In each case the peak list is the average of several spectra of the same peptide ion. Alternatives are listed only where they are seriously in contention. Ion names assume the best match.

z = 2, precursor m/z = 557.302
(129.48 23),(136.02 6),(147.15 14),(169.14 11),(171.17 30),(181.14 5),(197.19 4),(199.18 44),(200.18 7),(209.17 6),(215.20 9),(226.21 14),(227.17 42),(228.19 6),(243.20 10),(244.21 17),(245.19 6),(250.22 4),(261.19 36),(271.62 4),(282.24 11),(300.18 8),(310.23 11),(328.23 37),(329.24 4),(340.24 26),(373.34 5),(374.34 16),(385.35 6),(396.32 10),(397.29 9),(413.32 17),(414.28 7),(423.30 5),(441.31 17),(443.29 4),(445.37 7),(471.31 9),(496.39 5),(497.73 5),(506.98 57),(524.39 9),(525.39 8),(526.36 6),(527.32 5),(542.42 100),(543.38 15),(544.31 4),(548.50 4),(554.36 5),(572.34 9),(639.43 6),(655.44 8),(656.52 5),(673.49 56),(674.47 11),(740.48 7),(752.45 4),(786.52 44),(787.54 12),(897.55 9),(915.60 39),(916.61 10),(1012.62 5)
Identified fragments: y5 = 542.42; y9²⁺ = 506.98; y6 = 673.49; y7 = 786.52; b2 = 199.18; y8 = 915.60; b3 = 328.23; y2 = 261.19; a2 = 171.17; a4 = 413.32; y2-NH3 = 244.21; b4 = 441.31; y3 = 374.34; y5 M+1 = 543.38; y1 = 147.15; y7 M+1 = 787.54; y6 M+1 = 674.47; b3-H2O = 310.23; y2-H2O = 243.20; y8 M+1 = 916.61; b5 = 572.34; y5-H2O = 524.39; y8-H2O = 897.55; y6-H2O = 655.44; a3 = 300.18; b7 = 740.48; y4 = 445.37; b2-H2O = 181.14; b5-H2O = 554.36; y9 = 1012.62; b4-H2O = 423.30; y6-H2O M+1 = 656.52; p-H2O²⁺ = 548.50
Best hit: TPEIMPAINK
Confidence: 0.99
Modifications: none | Monoisotopic mass: 1112.5900 Da | Cleavages seen: 9 of 9 | Order not fixed by the main ion series: none

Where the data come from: The sample under study is from Zea mays. Fragmentation method: HCD. Expect fragment mass errors of up to 0.5 m/z.